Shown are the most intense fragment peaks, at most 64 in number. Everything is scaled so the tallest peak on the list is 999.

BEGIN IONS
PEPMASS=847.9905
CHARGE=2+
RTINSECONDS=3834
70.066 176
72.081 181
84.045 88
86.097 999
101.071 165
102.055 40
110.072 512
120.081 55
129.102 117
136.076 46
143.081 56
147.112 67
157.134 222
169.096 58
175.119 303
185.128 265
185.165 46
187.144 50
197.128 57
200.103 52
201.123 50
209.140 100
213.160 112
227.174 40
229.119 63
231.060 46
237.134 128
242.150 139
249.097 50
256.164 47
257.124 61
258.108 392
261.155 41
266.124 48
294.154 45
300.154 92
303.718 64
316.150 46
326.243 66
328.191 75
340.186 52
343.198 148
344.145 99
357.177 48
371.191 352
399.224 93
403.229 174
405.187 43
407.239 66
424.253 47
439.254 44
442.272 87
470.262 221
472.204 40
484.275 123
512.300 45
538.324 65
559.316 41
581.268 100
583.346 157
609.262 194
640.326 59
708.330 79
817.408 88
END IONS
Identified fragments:
147.11	y_1
261.16	y_2
559.32	y_5
143.08	b_2
258.11	b_3
371.19	b_4
470.26	b_5
583.35	b_6
129.10	y_1-H2O
343.20	y_3-NH3
300.15	int. ADL
326.24	int. LVL
340.19	int. LPE
399.22	int. ADLV
640.33	int. PELTAQ
70.07	immonium P
72.08	immonium V
84.05	immonium E-H2O
86.10	immonium L/I
101.07	immonium Q
102.06	immonium E
Proposed sequence: AADLVLLPELTAQVNK
Est. probability: 0.99
Could also be: none found
From protein: Endonuclease MutS2 (mutS2, A0A3F3H1U5)
Species: Fructobacillus tropaeoli
Residues the ladder does not order: L7-T11, A12-V14

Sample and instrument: The biological material was derived from Fructobacillus tropaeoli. Recorded for this sample: strain: CRL 2034; material: cell-free extract; medium: MRSf; time: 24 h growth; extract: size-exclusion chromatography selenium peak fraction, trypsin digest. Digestion: trypsin. Fragmentation was carried out by HCD, with Q Exactive HF as the instrument.